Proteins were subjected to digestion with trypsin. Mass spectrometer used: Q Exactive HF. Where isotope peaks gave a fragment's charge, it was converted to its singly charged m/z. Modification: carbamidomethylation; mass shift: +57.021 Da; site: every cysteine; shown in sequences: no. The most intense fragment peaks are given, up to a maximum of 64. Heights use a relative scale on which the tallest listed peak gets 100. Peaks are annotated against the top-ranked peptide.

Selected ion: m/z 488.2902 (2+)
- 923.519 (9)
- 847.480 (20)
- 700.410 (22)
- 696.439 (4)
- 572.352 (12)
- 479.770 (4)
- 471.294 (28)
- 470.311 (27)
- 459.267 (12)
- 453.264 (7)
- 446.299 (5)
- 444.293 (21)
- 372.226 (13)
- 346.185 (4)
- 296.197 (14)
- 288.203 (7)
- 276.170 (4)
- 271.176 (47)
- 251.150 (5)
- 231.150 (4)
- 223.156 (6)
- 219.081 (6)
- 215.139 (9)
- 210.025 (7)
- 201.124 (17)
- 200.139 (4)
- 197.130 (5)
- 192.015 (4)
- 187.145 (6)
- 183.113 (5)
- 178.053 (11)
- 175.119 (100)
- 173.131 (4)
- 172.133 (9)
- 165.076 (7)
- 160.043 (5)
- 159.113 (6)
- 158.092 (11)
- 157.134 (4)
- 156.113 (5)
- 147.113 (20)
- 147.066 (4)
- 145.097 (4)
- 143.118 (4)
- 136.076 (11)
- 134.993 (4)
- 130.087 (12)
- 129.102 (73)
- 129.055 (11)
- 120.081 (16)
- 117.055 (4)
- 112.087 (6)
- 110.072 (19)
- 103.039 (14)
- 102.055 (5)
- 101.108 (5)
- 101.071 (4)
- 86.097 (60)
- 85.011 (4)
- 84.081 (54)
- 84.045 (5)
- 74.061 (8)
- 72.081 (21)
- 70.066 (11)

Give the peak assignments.
175.119 = y1+; 346.185 = y3+; 459.267 = y4+; 572.352 = y5+; 700.410 = y6+; 847.480 = y7+; 276.170 = b2+; 158.092 = y1-NH3+; 101.108 = a1+; 84.045 = Q-NH3 immonium; 84.081 = K-NH3 immonium; 86.097 = L/I immonium; 101.071 = Q immonium; 112.087 = R-NH3 immonium; 120.081 = F immonium

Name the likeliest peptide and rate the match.
KFQILNGR (0.99)